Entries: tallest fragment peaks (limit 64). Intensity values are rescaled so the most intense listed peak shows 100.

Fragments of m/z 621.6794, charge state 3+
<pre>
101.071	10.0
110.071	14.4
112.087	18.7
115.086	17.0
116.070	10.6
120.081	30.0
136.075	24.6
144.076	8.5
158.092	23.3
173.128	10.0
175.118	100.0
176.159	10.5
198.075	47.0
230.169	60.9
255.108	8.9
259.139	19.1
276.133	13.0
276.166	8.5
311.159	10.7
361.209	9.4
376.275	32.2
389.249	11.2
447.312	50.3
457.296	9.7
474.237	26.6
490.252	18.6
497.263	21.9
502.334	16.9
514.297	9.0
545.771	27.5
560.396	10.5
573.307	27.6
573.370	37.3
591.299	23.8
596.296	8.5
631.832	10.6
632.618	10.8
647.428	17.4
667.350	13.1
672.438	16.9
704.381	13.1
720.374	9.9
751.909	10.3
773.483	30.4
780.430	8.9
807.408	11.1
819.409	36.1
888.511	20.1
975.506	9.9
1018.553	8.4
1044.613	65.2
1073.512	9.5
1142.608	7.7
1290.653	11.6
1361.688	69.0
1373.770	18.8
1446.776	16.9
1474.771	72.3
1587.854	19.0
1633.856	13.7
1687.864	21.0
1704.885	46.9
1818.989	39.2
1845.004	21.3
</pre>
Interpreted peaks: 175.118 -> y1+, 276.166 -> y2+, 389.249 -> y3+, 502.334 -> y4+, 573.370 -> y5+, 672.438 -> y6+, 773.483 -> y7+, 888.511 -> y8+, 1044.613 -> y9+, 1373.770 -> y12+, 751.909 -> y13++, 361.209 -> b1+, 490.252 -> b2+, 591.299 -> b3+, 704.381 -> b4+, 819.409 -> b5+, 975.506 -> b6+, 545.771 -> b7++, 596.296 -> b8++, 1290.653 -> b9+, 1361.688 -> b10+, 1474.771 -> b11+, 1587.854 -> b12+, 158.092 -> y1-NH3+, 259.139 -> y2-NH3+, 514.297 -> y9-NH3++, 1142.608 -> y10-NH3+, 1073.512 -> b7-NH3+, 1446.776 -> a11+, 112.087 -> immonium R-NH3, 230.169 -> cleaved tag
Hits:
  [TMT6plex]-METLDRDTVALLTR	99%
Formula: C76[13C]4H140N21[15N]O26S
Calculated monoisotopic mass: 1862.0134 Da
Mass error: +1.6 ppm
Bond coverage: 13 of 13
Species: Nematostella vectensis
Measured neutral mass: 1862.016 Da

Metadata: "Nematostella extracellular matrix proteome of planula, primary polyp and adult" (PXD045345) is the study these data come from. The sample derives from Nematostella vectensis. Conditions of this sample: material: decellularized mesoglea (extracellular matrix). Proteolytic enzyme: trypsin. MS instrument: Q Exactive.